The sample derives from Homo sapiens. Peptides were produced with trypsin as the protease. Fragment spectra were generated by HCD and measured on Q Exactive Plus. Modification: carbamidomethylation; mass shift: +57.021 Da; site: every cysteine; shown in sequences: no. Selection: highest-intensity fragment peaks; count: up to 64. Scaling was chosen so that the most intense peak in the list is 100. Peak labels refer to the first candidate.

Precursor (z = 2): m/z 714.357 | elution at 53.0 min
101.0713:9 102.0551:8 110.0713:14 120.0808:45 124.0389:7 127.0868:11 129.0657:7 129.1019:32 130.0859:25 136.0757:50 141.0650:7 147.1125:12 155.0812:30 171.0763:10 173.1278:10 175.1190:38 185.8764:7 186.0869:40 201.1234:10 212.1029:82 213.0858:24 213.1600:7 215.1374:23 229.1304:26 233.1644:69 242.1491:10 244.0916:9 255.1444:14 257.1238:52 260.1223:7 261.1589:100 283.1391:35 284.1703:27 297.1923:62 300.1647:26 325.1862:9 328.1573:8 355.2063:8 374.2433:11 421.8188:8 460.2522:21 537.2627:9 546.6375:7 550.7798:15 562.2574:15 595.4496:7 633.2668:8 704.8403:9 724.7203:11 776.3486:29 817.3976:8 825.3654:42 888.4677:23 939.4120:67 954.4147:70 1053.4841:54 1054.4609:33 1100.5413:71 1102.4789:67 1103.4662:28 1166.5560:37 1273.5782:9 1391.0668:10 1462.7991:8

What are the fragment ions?
ion	m/z
y1 +K	147.1125
y2 +H	284.1703
y3 +A	355.2063
y7	888.4677
y9 +PD	1100.5413
y9^2	550.7798
b2 +AG	129.0657
b3 +G	186.0869
b4 +A	257.1238
b5 +A	328.1573
y1-18	129.1019
y1-17	130.0859
a2	101.0713
a4	229.1304
a5	300.1647
int(PDYWA)	633.2668
imm H	110.0713
imm Y	136.0757

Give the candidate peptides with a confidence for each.
1. AGGAAPDYWALAHK (prob. 99%)

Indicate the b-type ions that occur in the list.
b2, b3, b4 and b5.

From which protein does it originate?
IQ motif and SEC7 domain-containing protein 1 (IQSEC1, Q6DN90), residues 336 to 349.

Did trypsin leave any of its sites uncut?
Count: 0.